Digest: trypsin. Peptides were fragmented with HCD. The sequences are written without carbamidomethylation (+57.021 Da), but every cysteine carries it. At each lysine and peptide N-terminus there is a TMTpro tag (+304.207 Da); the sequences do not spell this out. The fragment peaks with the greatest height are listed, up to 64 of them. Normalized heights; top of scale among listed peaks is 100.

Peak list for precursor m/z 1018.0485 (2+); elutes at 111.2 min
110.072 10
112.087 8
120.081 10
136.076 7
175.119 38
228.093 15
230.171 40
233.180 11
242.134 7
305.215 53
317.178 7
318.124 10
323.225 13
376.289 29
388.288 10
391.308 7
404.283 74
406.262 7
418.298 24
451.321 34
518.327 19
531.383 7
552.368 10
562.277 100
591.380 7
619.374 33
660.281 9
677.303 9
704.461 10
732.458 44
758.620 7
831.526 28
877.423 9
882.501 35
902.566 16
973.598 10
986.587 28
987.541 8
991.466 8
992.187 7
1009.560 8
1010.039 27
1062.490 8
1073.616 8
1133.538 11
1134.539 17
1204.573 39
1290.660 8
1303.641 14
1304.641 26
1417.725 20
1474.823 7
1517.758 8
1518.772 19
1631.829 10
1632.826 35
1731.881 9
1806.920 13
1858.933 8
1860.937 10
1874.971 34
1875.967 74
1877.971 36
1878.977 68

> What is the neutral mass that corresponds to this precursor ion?
2034.082 Da, where the mass equals 2 times (m/z − 1.00728).

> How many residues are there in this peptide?
16 residues in total.

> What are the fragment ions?
175.12 = y1 +R | 562.28 = y4 +NLC | 677.30 = y5 +D | 877.42 = y7 +SL | 991.47 = y8 +N | 1062.49 = y9 +A | 1133.54 = y10 +A | 1204.57 = y11 +A | 1303.64 = y12 +V | 1631.83 = y15 +NTL | 404.28 = b1 +V | 518.33 = b2 +N | 619.37 = b3 +T | 732.46 = b4 +L | 831.53 = b5 +V | 902.57 = b6 +A | 973.60 = b7 +A | 318.12 = y2-NH3 | 660.28 = y5-NH3 | 376.29 = a1 | 591.38 = a3 | 704.46 = a4 | 112.09 = immonium R-NH3 | 305.22 = intact tag

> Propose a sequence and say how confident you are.
VNTLVAAANSLDNLCR
How sure: very high, 99%

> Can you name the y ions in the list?
y1, y4, y5, y7, y8, y9, y10, y11, y12 and y15.

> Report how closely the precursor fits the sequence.
By calculation the m/z is 1018.0499, which means an error of -1.4 ppm.